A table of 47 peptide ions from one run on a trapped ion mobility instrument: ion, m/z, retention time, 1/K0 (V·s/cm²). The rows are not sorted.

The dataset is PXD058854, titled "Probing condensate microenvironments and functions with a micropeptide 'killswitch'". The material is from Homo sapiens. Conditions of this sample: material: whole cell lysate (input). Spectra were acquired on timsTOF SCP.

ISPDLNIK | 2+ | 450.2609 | 27.4 min | 0.790
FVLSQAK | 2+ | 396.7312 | 21.1 min | 0.746
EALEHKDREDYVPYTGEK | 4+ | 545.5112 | 18.6 min | 0.842
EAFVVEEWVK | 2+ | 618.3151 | 44.0 min | 0.899
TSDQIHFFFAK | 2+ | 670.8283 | 39.6 min | 0.960
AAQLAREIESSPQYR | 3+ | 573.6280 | 24.8 min | 0.847
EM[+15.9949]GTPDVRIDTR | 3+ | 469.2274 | 19.5 min | 0.792
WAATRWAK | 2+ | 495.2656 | 20.2 min | 0.840
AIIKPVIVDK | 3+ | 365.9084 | 27.1 min | 0.729
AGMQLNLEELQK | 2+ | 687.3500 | 39.0 min | 0.958
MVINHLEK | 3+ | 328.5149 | 17.7 min | 0.681
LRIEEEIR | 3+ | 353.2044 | 23.1 min | 0.681
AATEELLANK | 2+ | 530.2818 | 21.8 min | 0.836
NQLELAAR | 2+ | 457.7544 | 20.4 min | 0.792
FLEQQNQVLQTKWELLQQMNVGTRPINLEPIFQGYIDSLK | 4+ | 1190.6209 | 62.1 min | 1.056
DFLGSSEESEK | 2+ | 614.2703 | 22.0 min | 0.896
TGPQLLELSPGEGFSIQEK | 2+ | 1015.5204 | 48.2 min | 1.178
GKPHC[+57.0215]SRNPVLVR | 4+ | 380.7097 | 11.8 min | 0.743
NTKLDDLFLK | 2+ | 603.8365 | 36.9 min | 0.933
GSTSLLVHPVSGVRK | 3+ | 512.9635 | 22.7 min | 0.807
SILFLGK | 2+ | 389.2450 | 39.8 min | 0.733
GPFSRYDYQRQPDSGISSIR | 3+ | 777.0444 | 28.7 min | 0.935
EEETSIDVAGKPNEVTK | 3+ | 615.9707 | 20.5 min | 0.926
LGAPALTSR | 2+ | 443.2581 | 22.1 min | 0.763
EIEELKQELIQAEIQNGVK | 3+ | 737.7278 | 41.8 min | 0.978
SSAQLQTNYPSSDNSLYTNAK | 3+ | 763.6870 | 27.5 min | 0.926
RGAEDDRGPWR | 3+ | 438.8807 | 13.0 min | 0.725
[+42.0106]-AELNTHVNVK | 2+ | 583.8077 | 24.7 min | 0.904
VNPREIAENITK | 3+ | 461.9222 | 29.3 min | 0.706
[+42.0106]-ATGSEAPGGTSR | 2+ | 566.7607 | 22.2 min | 0.860
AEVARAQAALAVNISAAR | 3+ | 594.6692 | 31.6 min | 0.912
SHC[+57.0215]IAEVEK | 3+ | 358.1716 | 12.7 min | 0.711
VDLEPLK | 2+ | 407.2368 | 27.9 min | 0.761
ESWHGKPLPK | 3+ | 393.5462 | 14.2 min | 0.720
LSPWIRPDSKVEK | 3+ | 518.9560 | 25.3 min | 0.795
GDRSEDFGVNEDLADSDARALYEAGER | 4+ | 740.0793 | 38.4 min | 0.973
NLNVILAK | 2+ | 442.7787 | 31.5 min | 0.794
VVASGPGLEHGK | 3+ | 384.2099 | 13.4 min | 0.743
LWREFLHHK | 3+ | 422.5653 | 22.9 min | 0.717
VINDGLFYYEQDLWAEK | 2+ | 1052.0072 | 52.8 min | 1.209
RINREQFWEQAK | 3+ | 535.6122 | 20.9 min | 0.821
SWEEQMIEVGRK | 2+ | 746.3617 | 33.0 min | 1.025
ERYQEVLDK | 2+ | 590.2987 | 16.8 min | 0.867
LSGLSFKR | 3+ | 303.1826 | 22.5 min | 0.656
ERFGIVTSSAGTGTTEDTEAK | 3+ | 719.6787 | 24.9 min | 0.910
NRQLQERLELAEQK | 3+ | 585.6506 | 21.4 min | 0.850
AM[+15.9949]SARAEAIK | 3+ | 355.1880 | 11.1 min | 0.725